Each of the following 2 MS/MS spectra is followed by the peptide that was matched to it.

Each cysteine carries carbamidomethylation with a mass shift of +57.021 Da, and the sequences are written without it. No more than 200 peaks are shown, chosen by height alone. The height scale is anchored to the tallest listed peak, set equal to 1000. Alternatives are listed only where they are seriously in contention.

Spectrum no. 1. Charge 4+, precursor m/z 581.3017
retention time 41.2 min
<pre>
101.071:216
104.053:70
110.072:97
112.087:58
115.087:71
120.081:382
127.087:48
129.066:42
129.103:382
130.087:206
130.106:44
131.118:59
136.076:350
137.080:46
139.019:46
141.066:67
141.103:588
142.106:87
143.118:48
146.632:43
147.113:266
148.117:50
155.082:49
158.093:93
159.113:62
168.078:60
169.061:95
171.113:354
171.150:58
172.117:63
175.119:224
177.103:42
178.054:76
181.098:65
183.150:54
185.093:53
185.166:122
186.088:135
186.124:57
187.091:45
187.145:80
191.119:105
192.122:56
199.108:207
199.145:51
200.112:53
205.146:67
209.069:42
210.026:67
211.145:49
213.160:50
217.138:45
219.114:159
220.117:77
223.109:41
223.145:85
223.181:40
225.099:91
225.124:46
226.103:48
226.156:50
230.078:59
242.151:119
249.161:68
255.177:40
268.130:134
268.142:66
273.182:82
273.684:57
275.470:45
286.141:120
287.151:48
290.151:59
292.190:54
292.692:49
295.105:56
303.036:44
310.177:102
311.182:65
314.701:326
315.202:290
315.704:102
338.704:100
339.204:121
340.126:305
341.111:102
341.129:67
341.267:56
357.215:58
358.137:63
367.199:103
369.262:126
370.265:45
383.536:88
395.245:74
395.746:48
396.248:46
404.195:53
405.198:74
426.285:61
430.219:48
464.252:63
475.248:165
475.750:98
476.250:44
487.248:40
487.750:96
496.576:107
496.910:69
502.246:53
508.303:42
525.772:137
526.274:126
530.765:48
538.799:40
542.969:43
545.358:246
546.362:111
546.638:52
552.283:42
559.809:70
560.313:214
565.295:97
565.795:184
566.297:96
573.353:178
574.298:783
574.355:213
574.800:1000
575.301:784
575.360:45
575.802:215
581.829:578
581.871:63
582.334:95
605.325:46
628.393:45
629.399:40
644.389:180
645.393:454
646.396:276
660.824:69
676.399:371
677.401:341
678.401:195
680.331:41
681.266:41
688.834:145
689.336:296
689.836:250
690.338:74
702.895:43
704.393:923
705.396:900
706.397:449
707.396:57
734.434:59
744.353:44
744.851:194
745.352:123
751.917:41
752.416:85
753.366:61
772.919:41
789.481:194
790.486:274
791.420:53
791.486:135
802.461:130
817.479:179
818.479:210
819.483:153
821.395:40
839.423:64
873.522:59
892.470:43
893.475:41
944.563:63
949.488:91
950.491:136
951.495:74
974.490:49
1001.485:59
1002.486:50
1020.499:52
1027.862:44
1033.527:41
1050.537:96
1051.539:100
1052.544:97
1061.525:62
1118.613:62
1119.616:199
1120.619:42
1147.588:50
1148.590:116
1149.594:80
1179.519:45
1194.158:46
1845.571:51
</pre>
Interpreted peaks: y(1)+ = 147.113, y(2)+ = 310.177, y(3)+ = 367.199, y(4)+ = 464.252, y(8)+ = 791.420, y(9)+ = 892.470, y(10)+ = 949.488, y(10)++ = 475.248, y(11)+ = 1050.537, y(11)++ = 525.772, y(12)+ = 1147.588, y(12)++ = 574.298, y(15)++ = 688.834, y(16)+++ = 502.246, b(2)+ = 213.160, b(3)+ = 369.262, b(4)+ = 426.285, b(5)+ = 573.353, b(6)+ = 704.393, b(7)+ = 817.479, y(1)-H2O+ = 129.103, y(1)-NH3+ = 130.087, y(12)-H2O++ = 565.295, y(16)-NH3++ = 744.353, a(2)+ = 185.166, a(3)+ = 341.267, a(5)+ = 545.358, a(6)+ = 676.399, a(7)+ = 789.481, internal GGD = 230.078, internal QGGD = 358.137, immonium Q = 101.071, immonium M = 104.053, immonium R-NH3 = 112.087, immonium F = 120.081, immonium Y = 136.076, y(1)-H2O+ M+1 = 130.106, immonium Y M+1 = 137.080, y(1)+ M+1 = 148.117, b(3)+ M+1 = 370.265, y(10)++ M+1 = 475.750, y(10)++ M+2 = 476.250, y(11)++ M+1 = 526.274, a(5)+ M+1 = 546.362, y(12)-H2O++ M+1 = 565.795, y(12)-H2O++ M+2 = 566.297, b(5)+ M+1 = 574.355, y(12)++ M+1 = 574.800, y(12)++ M+2 = 575.301, b(5)+ M+2 = 575.360, y(12)++ M+3 = 575.802, a(6)+ M+1 = 677.401, a(6)+ M+2 = 678.401, y(15)++ M+1 = 689.336, y(15)++ M+2 = 689.836, y(15)++ M+3 = 690.338, b(6)+ M+1 = 705.396, b(6)+ M+2 = 706.397, b(6)+ M+3 = 707.396, y(16)-NH3++ M+1 = 744.851, y(16)-NH3++ M+2 = 745.352, a(7)+ M+1 = 790.486, a(7)+ M+2 = 791.486, b(7)+ M+1 = 818.479, b(7)+ M+2 = 819.483, y(9)+ M+1 = 893.475, y(10)+ M+1 = 950.491, y(10)+ M+2 = 951.495, y(11)+ M+1 = 1051.539, y(11)+ M+2 = 1052.544, y(12)+ M+1 = 1148.590, y(12)+ M+2 = 1149.594
Candidate peptides: {"VIRGFMIQGGDPTGTGRGGPGYK as its M+1 isotope": "99%"}
Theoretical neutral mass: 2320.1746 Da

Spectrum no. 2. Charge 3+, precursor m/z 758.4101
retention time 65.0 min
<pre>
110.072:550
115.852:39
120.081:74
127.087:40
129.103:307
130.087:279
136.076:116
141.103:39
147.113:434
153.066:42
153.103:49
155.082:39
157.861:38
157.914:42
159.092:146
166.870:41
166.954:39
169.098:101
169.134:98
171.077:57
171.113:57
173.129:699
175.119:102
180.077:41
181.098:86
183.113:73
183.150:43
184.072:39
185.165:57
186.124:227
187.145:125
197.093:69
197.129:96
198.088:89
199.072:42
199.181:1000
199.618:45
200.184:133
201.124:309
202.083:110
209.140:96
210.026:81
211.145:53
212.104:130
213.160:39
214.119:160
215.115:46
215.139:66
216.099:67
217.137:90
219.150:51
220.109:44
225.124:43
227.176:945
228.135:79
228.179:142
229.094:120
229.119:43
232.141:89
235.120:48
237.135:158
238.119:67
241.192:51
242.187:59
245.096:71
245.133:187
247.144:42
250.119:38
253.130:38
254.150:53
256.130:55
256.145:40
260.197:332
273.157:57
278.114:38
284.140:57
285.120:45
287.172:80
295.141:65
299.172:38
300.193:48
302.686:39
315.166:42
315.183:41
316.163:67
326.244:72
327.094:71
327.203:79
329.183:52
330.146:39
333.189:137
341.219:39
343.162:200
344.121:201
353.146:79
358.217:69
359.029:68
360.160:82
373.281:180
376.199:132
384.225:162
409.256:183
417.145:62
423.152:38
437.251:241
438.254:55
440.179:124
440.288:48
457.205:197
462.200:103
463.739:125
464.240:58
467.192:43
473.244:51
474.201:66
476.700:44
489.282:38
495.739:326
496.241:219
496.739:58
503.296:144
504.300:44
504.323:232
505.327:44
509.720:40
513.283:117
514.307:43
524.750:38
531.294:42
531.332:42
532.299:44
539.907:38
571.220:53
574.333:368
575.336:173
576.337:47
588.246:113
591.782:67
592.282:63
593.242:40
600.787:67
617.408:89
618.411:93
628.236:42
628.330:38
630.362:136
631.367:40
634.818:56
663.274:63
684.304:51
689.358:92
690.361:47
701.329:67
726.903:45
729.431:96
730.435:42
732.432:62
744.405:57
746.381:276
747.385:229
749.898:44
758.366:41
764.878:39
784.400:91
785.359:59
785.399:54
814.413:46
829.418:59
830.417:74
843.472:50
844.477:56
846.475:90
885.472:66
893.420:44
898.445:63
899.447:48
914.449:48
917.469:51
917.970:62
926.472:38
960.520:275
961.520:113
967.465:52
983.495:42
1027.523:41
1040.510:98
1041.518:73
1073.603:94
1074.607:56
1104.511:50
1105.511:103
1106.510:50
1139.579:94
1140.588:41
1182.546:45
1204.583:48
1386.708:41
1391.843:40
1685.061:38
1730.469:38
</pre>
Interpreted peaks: y(1)+ = 175.119, y(2)+ = 232.141, y(3)+ = 333.189, y(5)+ = 503.296, y(6)+ = 574.333, y(7)+ = 689.358, y(8)+ = 746.381, y(9)+ = 893.420, y(10)++ = 495.739, y(12)+ = 1104.511, b(2)+ = 227.176, b(3)+ = 326.244, b(4)+ = 440.288, b(18)++ = 885.472, y(2)-NH3+ = 215.115, y(3)-NH3+ = 316.163, y(9)-CH4SO+ = 829.418, y(10)-CH4SO+ = 926.472, y(10)-CH4SO++ = 463.739, y(11)-CH4SO+ = 983.495, y(12)-CH4SO+ = 1040.510, y(13)-CH4SO+ = 1139.579, a(2)+ = 199.181, internal GGP = 212.104, internal VGG = 214.119, internal PTG-H2O = 238.119, internal PTG = 256.130, internal TGK = 287.172, internal LVN = 327.203, internal GLTG = 329.183, internal PTGK = 384.225, internal PM(ox)GD = 417.145, internal PTGKF = 531.294, internal PTGKFV = 630.362, immonium F = 120.081, a(2)+ M+1 = 200.184, b(2)+ M+1 = 228.179, y(10)-CH4SO++ M+1 = 464.240, y(10)++ M+1 = 496.241, y(10)++ M+2 = 496.739, y(5)+ M+1 = 504.300, internal PTGKF M+1 = 532.299, y(6)+ M+1 = 575.336, y(6)+ M+2 = 576.337, internal PTGKFV M+1 = 631.367, y(7)+ M+1 = 690.361, y(8)+ M+1 = 747.385, y(9)-CH4SO+ M+1 = 830.417, y(12)-CH4SO+ M+1 = 1041.518, y(12)+ M+1 = 1105.511, y(12)+ M+2 = 1106.510, y(13)-CH4SO+ M+1 = 1140.588
Candidate peptides: {"LLVNPTGKFVVGGPM(ox)GDAGLTGR as its M+1 isotope": "85%", "none of these": "15%"}
Theoretical neutral mass: 2271.2045 Da

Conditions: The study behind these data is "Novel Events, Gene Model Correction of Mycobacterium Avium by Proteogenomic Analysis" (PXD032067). The sample was taken from Mycobacterium avium 104. Conditions of this sample: strain: 104 (cyan fluorescent protein plasmid); material: cells (cell pellet lysate); medium: 7H9 with albumin dextrose catalase, glycerol, Tween80, kanamycin; time: mid-log phase. The enzyme used for digestion was trypsin. Instrument = Orbitrap Fusion.